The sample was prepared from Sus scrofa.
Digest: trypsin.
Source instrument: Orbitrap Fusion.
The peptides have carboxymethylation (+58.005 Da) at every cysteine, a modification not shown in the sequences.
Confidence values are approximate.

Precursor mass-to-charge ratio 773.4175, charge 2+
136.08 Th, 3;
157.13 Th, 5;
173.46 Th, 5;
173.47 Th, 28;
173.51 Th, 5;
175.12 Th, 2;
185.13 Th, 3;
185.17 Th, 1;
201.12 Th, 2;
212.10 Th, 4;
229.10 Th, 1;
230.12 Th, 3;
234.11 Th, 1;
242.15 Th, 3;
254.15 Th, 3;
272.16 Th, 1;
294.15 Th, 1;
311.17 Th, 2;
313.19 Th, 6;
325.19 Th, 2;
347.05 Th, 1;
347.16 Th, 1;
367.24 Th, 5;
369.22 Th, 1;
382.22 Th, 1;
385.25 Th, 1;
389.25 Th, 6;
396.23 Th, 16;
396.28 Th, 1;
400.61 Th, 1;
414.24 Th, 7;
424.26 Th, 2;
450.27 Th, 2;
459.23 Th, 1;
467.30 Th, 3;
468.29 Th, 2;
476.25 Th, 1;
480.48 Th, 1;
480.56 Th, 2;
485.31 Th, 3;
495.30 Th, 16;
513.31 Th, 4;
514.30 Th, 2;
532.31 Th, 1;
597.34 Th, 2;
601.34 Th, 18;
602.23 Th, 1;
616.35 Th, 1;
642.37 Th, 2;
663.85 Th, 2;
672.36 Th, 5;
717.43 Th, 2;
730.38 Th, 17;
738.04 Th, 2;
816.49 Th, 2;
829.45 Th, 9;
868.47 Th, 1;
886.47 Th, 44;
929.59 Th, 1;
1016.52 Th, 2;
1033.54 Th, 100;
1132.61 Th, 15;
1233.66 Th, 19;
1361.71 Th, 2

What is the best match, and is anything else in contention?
{"ALQTVFGVEPDLTR": "secure"}

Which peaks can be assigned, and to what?
175.12 y1, 389.25 y3, 601.34 y5, 730.38 y6, 829.45 y7, 886.47 y8, 1033.54 y9, 1132.61 y10, 1233.66 y11, 1361.71 y12, 185.13 b2, 313.19 b3, 414.24 b4, 513.31 b5, 1016.52 y9-NH3, 672.36 y12-H2O 2+, 396.23 b4-H2O, 495.30 b5-H2O, 642.37 b6-H2O, 157.13 a2, 485.31 a5, 201.12 TV internal, 212.10 QT-H2O internal, 230.12 QT internal, 242.15 LQ internal, 476.25 QTVF internal

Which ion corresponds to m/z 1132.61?
m/z 1132.61 = y10; the last 10 residues (VFGVEPDLTR), charge 1+.

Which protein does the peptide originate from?
Cytosolic non-specific dipeptidase (CNDP2, F1SNL7), residues 400 to 413; the same sequence is also encoded elsewhere (other genes: 2).